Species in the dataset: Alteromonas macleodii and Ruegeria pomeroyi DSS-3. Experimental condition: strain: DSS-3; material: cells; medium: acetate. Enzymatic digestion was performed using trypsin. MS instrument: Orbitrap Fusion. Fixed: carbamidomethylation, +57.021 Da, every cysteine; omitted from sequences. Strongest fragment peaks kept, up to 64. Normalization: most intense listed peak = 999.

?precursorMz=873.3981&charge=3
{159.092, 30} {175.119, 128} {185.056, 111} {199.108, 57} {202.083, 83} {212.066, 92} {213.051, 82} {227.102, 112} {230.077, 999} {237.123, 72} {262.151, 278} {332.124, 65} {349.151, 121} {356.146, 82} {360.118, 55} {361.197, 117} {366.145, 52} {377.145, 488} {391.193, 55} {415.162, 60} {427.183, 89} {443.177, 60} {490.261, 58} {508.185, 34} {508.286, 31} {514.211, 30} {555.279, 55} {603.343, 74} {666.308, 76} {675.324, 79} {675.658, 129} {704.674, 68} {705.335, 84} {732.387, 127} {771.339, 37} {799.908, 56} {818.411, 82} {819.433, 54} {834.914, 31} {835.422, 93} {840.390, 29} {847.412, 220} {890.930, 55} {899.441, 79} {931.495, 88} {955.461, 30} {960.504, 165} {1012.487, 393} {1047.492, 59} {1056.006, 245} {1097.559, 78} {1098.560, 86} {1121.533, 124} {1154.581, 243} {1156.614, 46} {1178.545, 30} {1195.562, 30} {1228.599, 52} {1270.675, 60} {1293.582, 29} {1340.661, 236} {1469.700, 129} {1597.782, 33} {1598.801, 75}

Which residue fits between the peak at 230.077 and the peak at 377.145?
The interval measures 147.068 and matches phenylalanine (F), residue mass 147.068.

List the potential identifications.
DNFMSPEEAKEWGHIDEIVESR (prob. 0.99)

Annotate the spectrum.
imm(W) 159.09
y1 175.12
int. PE-28 199.11
a2 202.08
b2-18 212.07
b2-17 213.05
int. PE 227.10
b2 230.08
y4-17^2+ 237.12
y2 262.15
a3 349.15
int. PEE 356.15
b3-17 360.12
int. FMS 366.15
b3 377.15
y3 391.19
int. PEEA 427.18
int. SPEE 443.18
y4 490.26
b4 508.19
int. PEEAK 555.28
y5 603.34
y6 732.39
y14^2+ 834.91
y7 847.41
y15-17^2+ 890.93
y15^2+ 899.44
y8 960.50
y17^2+ 1012.49
y18-17^2+ 1047.49
y18^2+ 1056.01
y9 1097.56
y9 M+1 1098.56
y19^2+ 1121.53
y10 1154.58
y11 1340.66
y12 1469.70
y13 1597.78

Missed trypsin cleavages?
Missed sites: 1, after K10.

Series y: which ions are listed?
y1, y2, y3, y4, y5, y6, y7, y8, y9, y10, y11, y12, y13, y14, y15, y17, y18 and y19.